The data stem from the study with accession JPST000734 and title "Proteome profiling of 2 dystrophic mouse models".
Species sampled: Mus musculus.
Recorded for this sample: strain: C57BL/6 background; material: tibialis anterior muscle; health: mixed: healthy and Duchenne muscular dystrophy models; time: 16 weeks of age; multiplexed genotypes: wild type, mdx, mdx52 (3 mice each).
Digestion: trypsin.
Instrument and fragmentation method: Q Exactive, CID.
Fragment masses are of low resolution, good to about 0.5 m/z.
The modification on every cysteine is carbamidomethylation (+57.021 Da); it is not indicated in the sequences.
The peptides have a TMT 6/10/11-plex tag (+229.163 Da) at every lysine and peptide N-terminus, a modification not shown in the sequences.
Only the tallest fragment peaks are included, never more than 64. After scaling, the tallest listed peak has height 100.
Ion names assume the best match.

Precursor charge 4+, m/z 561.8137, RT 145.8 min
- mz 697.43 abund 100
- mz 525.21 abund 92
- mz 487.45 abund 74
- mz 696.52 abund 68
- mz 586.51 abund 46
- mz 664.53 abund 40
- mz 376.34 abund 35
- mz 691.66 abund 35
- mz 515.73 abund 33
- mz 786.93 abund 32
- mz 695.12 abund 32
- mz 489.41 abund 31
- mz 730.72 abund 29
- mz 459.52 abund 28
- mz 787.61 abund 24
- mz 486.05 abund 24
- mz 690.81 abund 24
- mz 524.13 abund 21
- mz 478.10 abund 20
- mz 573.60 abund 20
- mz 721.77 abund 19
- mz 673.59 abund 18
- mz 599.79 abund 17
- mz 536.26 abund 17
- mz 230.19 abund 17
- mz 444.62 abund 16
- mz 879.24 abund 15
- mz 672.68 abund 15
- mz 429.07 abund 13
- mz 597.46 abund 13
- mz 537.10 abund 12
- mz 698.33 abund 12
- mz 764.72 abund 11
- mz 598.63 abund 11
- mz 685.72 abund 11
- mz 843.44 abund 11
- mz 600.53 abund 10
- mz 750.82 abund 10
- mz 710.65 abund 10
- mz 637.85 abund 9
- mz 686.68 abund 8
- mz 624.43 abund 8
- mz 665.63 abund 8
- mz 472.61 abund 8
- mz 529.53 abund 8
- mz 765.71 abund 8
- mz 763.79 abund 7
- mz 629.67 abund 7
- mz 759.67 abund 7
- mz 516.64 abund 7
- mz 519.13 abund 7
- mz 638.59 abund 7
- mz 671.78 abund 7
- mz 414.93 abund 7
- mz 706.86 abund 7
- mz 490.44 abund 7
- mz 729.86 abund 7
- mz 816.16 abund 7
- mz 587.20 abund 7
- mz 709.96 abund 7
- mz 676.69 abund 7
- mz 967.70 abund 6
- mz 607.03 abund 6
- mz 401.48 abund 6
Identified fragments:
459.52: y5²⁺
573.60: y7²⁺
637.85: y8²⁺
695.12: y9²⁺
759.67: y10²⁺
816.16: y11²⁺
429.07: b5²⁺
486.05: b6²⁺
599.79: b8²⁺
664.53: b9²⁺
721.77: b10²⁺
586.51: a3
Top hit: VRELENEVENE[+14.0157]QKR
Match confidence: 0.85
Other possibilities: none of these, probability 0.15
Molecular formula: C89[13C]8H164N26[15N]2O32
Calculated monoisotopic mass: 2243.2276 Da
Intensity explained: 21%
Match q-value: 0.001
From protein: Myosin-4 (Myh4, Q5SX39)
Taxon: Mus musculus
Residues the ladder does not order: V1-E3, E11-R14